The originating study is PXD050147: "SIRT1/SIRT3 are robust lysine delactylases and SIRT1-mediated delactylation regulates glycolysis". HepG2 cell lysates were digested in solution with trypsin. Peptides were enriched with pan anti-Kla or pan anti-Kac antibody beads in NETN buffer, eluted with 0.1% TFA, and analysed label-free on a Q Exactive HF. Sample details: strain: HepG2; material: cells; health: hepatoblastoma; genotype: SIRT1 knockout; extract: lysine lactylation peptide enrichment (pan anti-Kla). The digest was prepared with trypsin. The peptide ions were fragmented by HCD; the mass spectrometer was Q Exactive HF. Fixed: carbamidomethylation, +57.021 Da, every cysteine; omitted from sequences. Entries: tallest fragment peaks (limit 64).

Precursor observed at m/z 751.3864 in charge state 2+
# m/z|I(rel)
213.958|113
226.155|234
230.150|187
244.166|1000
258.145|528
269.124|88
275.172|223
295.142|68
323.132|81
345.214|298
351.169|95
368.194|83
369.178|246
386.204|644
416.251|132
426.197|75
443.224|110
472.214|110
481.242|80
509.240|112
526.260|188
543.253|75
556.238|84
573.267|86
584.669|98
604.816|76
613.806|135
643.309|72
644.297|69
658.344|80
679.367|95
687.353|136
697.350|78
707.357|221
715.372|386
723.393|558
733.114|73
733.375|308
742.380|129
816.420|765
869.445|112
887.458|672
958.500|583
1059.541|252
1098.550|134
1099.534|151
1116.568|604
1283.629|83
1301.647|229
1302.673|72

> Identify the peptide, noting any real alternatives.
K[+72.0211]GQGTAATGNQATPK
Posterior probability: 0.90
Could also be: none

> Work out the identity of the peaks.
| m/z | ion |
|---|---|
| 244.166 | y2 |
| 816.420 | y8 |
| 887.458 | y9 |
| 386.204 | b3 |
| 1116.568 | y12 |
| 958.500 | y10 |
| 258.145 | b2 |
| 715.372 | y7 |
| 345.214 | y3 |
| 1059.541 | y11 |
| 369.178 | b3-NH3 |
| 226.155 | y2-H2O |
| 1301.647 | y14 |
| 526.260 | b5-H2O |
| 230.150 | a2 |
| 1099.534 | y12-NH3 |
| 613.806 | y13-H2O 2+ |
| 1098.550 | y12-H2O |
| 416.251 | y4 |
| 742.380 | prec-H2O 2+ |
| 869.445 | y9-H2O |
| 443.224 | b4 |
| 1283.629 | y14-H2O |
| 368.194 | b3-H2O |
| 426.197 | b4-NH3 |

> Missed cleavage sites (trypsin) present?
It has none.

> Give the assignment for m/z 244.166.
The peak at m/z 244.166 is y2: the last 2 residues (PK), charge 1+.